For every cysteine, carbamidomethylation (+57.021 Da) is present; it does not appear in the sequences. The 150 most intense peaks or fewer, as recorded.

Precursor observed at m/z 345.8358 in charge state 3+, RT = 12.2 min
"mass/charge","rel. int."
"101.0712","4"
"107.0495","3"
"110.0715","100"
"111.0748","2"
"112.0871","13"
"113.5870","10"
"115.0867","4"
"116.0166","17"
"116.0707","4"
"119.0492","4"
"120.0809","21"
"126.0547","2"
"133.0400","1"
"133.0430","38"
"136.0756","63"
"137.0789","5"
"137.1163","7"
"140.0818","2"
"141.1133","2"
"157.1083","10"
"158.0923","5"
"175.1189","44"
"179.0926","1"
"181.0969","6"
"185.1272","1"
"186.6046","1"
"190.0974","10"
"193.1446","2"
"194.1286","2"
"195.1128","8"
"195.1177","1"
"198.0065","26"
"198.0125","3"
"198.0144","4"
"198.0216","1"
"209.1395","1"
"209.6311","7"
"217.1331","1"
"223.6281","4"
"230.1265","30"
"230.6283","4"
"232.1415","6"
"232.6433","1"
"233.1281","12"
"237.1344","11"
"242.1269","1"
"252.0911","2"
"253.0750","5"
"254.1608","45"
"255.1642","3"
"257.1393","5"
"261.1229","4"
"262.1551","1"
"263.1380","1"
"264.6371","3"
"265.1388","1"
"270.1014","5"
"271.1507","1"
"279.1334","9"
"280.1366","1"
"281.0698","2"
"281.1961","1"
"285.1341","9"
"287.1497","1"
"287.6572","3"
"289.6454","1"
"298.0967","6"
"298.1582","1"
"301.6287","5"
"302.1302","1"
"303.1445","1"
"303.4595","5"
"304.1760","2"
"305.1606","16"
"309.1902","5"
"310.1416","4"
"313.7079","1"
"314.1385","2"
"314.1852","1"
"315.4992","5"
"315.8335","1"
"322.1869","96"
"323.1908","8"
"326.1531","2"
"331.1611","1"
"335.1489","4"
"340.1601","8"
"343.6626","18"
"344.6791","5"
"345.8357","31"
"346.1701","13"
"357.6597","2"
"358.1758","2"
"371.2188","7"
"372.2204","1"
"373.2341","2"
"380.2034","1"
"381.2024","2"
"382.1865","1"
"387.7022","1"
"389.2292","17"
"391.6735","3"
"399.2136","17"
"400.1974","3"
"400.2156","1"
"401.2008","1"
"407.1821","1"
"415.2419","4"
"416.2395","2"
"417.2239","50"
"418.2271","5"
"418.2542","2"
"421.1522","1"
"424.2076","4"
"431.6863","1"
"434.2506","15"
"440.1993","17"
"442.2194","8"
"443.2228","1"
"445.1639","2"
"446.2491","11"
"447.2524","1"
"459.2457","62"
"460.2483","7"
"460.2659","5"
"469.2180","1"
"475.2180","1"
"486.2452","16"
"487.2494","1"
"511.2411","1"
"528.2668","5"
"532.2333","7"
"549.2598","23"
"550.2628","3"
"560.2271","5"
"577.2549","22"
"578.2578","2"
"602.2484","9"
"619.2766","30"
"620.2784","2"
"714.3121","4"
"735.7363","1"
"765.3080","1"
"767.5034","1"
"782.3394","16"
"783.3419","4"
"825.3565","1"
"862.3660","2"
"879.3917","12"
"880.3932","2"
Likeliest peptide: RPYCHFR
Estimated confidence: confident
Calculated monoisotopic mass: 1034.4869 Da | Matched intensity: 74% | Bond coverage: 6 of 6 | From protein: RNA exonuclease 1 homolog (REXO1, Q8N1G1) | Location: 26-32 | Protein's organism: Homo sapiens | Residues whose order the peaks leave open: none
Ions assigned:
mz,ion
110.0715,Imm-H
111.0748,Imm-H 13C
112.0871,Imm-R-NH3
120.0809,Imm-F
133.0430,Imm-C(cam)
136.0756,Imm-Y
137.0789,Imm-Y 13C
157.1083,y1-H2O+
158.0923,y1-NH3+
175.1189,y1+
230.1265,y3++
230.6283,y3++ 13C
233.1281,int(PY-CO)
237.1344,b2-NH3+
254.1608,b2+
255.1642,b2+ 13C
257.1393,int(HF-CO)
261.1229,int(PY)
270.1014,int(CH-CO)
285.1341,int(HF)
298.0967,int(CH)
301.6287,y4-NH3++
302.1302,y4-NH3++ 13C
304.1760,y2-H2O+
305.1606,y2-NH3+
310.1416,y4++
322.1869,y2+
323.1908,y2+ 13C
340.1601,prec-NH3+++
345.8357,prec+++
346.1701,prec+++ 13C
357.6597,b5++
389.2292,a3+
391.6735,y5++
399.2136,b3-H2O+
400.1974,b3-NH3+
400.2156,b3-H2O+ 13C
401.2008,b3-NH3+ 13C
417.2239,b3+
418.2271,b3+ 13C
421.1522,int(PYC)
431.6863,y6-NH3++
440.1993,y6++
442.2194,y3-NH3+
443.2228,y3-NH3+ 13C
445.1639,int(CHF)
459.2457,y3+
460.2483,y3+ 13C
549.2598,a4+
550.2628,a4+ 13C
560.2271,b4-NH3+
577.2549,b4+
578.2578,b4+ 13C
602.2484,y4-NH3+
619.2766,y4+
620.2784,y4+ 13C
714.3121,b5+
765.3080,y5-NH3+
782.3394,y5+
783.3419,y5+ 13C
862.3660,y6-NH3+
879.3917,y6+
880.3932,y6+ 13C

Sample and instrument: Material from Homo sapiens was analysed. Proteolysis: trypsin. The data were collected using HCD fragmentation.